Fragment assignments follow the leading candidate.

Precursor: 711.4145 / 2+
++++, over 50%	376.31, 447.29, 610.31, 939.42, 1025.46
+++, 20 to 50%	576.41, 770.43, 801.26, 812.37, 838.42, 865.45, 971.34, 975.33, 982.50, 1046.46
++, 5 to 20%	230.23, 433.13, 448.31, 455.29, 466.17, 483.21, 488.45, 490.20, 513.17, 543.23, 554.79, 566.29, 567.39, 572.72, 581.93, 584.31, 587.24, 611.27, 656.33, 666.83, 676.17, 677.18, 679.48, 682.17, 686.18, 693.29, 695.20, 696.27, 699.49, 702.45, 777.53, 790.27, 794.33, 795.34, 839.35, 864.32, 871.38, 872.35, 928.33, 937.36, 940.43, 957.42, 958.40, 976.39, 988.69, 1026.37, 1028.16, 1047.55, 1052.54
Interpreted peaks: 376.31 y_1+ +K[+229.1629], 447.29 y_2+ +A, 610.31 y_3+ +Y, 838.42 y_5+ +EV, 939.42 y_6+ +T, 1052.54 y_7+ +L, 483.21 b_5+, 584.31 b_6+ +T, 812.37 b_8+ +EV, 975.33 b_9+ +Y, 1046.46 b_10+ +A, 466.17 b_5-NH3+, 566.29 b_6-H2O+, 794.33 b_8-H2O+, 957.42 b_9-H2O+, 455.29 a_5+, 702.45 parent-H2O++, 448.31 y_2+ M+1, 611.27 y_3+ M+1, 839.35 y_5+ M+1, 940.43 y_6+ M+1, 976.39 b_9+ M+1, 1047.55 b_10+ M+1
Candidates:
1. LGQALTEVYAK[+229.1629] (0.99)
Elemental formula: C62[13C]4H109N14[15N]O19
Monoisotopic mass: 1420.8129 Da
Error: +1.1 ppm
Protein: Vigilin (HDLBP, Q00341)
Residues: 350-360
Protein's organism: Homo sapiens
Observed mass: 1420.814 Da
Residues the ladder does not order: L1-A4, E7-V8

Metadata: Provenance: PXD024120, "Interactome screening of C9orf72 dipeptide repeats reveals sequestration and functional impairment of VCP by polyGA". The sample under study is from Homo sapiens. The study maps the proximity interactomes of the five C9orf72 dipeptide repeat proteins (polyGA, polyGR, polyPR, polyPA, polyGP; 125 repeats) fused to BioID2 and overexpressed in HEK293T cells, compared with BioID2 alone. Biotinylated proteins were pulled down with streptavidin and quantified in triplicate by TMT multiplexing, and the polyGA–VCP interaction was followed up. Experimental condition: strain: HEK293T; material: cells; extract: streptavidin pull-down of biotinylated proteins; mixed conditions: BioID2 alone, BioID2-polyGP, -polyGA, -polyPA, -polyGR, -polyPR, pools. Cleavage enzyme: trypsin. Instrument and fragmentation method: Orbitrap Fusion Lumos, CID. The fragment scans are low resolution (about ±0.5 m/z).